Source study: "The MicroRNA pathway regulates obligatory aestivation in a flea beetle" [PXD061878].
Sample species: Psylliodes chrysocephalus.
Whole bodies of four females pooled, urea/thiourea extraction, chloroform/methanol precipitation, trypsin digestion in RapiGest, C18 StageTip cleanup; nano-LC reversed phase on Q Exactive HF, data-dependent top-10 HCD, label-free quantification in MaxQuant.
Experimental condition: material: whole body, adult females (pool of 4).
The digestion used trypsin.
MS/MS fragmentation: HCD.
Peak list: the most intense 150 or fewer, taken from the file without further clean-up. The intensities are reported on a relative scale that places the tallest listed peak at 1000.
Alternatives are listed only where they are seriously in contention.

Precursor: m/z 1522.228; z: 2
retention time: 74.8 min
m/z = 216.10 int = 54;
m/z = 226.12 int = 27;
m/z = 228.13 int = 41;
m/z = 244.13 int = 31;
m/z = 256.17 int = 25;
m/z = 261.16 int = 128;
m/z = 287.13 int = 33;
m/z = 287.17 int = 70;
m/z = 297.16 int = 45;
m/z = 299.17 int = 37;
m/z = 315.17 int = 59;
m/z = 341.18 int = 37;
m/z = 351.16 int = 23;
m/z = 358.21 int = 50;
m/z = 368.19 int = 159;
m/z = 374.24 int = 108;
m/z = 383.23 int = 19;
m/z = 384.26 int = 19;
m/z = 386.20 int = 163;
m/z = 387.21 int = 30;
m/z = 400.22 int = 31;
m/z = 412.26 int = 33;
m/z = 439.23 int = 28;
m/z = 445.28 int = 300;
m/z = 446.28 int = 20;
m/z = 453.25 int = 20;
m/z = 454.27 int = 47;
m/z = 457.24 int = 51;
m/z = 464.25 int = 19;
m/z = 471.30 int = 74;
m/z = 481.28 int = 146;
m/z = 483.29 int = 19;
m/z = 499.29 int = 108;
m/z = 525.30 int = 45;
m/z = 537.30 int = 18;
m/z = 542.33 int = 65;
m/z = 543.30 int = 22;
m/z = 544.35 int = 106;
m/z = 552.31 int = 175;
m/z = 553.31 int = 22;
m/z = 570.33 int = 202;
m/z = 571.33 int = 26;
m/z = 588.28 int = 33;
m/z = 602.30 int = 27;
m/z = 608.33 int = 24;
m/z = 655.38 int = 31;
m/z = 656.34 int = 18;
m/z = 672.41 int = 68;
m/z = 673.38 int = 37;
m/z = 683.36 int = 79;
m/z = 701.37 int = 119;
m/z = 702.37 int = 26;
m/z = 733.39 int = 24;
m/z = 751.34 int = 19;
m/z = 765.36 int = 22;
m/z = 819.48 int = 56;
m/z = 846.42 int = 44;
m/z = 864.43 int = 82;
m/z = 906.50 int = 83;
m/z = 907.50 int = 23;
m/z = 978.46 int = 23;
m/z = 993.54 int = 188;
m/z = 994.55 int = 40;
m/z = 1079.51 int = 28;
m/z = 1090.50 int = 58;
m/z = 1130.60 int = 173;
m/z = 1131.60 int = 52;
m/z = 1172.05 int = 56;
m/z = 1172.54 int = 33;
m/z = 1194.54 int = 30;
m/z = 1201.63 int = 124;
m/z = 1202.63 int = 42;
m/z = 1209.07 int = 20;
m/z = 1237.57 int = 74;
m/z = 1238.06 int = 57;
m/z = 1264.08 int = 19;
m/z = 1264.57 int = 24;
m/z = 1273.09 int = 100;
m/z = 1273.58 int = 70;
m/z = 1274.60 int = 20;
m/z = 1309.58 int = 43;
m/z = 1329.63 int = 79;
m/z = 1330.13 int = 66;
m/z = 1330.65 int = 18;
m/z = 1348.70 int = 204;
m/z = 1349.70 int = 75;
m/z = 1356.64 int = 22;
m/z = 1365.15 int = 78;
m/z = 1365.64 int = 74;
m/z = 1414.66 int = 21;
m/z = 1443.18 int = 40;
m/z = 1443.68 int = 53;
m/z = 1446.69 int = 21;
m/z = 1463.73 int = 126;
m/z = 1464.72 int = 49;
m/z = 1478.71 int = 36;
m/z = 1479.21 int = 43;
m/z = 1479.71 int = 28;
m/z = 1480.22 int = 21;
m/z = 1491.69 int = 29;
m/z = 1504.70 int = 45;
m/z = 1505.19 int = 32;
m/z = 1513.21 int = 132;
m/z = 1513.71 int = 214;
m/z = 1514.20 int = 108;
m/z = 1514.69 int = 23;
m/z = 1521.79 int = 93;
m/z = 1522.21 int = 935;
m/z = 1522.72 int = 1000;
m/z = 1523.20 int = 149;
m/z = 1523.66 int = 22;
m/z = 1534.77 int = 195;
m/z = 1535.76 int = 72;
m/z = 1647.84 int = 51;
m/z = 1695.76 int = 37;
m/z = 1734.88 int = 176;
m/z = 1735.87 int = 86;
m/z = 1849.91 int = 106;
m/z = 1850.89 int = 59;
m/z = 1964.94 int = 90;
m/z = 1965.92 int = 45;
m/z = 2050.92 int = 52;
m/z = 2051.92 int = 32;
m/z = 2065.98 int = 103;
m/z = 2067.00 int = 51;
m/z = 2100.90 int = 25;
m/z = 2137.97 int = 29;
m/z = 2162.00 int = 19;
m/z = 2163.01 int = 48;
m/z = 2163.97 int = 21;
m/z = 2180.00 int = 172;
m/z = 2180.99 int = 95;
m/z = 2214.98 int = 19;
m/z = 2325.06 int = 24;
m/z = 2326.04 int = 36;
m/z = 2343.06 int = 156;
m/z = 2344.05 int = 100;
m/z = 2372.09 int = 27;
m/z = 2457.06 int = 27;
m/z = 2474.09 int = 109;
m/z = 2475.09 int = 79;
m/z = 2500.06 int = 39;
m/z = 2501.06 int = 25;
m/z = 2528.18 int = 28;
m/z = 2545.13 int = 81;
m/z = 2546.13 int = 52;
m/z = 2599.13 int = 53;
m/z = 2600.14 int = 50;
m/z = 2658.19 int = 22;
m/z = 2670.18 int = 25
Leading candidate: SAGVALAMYNTDDSIADFAHSSFQVALNK
P(correct): 99%
Could also be: n/a
Modifications: none
Molecular formula: C133H203N35O45S
Calculated mass: 3042.4393 Da
Protein: Isocitrate dehydrogenase [NADP] (PSYICH_LOCUS5210, A0A9P0CM69)
Protein positions: 207-235
Organism: Psylliodes chrysocephalus
Order not fixed by the main ion series: N28-K29
What each peak is: 445.28: y4, 1513.71: precursor-H2O^2+ M+1, 1348.70: y12, 570.33: b7, 1534.77: y14, 993.54: y9, 1734.88: y16, 552.31: b7-H2O, 1130.60: y10, 2180.00: y20, 386.20: b5, 368.19: b5-H2O, 2343.06: y21, 481.28: b6-H2O, 1513.21: precursor-H2O^2+, 261.16: y2, 1463.73: y13, 1201.63: y11, 701.37: b8, 2474.09: y22, 374.24: y3, 499.29: b6, 1514.20: precursor-H2O^2+ M+2, 544.35: y5, 1849.91: y17, 2065.98: y19, 2344.05: y21 M+1, 1273.09: y23^2+, 2180.99: y20 M+1, 1964.94: y18, 906.50: y8, 864.43: b9, 2545.13: y23, 1329.63: y24^2+, 2475.09: y22 M+1, 683.36: b8-H2O, 1365.15: y25^2+, 1349.70: y12 M+1, 1237.57: y22^2+, 1273.58: y23^2+ M+1, 287.17: a4, 672.41: y6, 1330.13: y24^2+ M+1, 542.33: a7, 315.17: b4, 1090.50: y20^2+, 1238.06: y22^2+ M+1, 819.48: y7, 1172.05: y21^2+, 216.10: b3, 1443.68: y27^2+ M+1, 1131.60: y10 M+1, 2050.92: b20, 2546.13: y23 M+1, 1647.84: y15, 358.21: a5, 1464.72: y13 M+1, 2163.01: y20-NH3, 297.16: b4-H2O, 1965.92: y18 M+1, 846.42: b9-H2O, 1309.58: b13, 1479.21: y28^2+ M+1, 1202.63: y11 M+1, 228.13: internal QV, 994.55: y9 M+1, 1443.18: y27^2+, 299.17: internal QVA, 1695.76: b17, 673.38: a8, 1478.71: y28^2+, 2051.92: b20 M+1, 655.38: y6-NH3, 244.13: y2-NH3, 387.21: internal ALAM, 1194.54: b12, 1491.69: b15-H2O, 2137.97: b21, 2528.18: y23-NH3, 1479.71: y28^2+ M+2, 1079.51: b11, 2457.06: y22-NH3, 571.33: b7 M+1, 702.37: b8 M+1, 256.17: internal ALA, 2670.18: b26, 2325.06: y21-H2O, 978.46: b10, 907.50: y8 M+1, 1514.69: precursor-H2O^2+ M+3, 1356.64: y25-NH3^2+, 553.31: b7-H2O M+1, 1446.69: y13-NH3, 1480.22: y28^2+ M+3, 1414.66: y26^2+, 446.28: y4 M+1, 2162.00: y20-H2O, 1264.08: y23-H2O^2+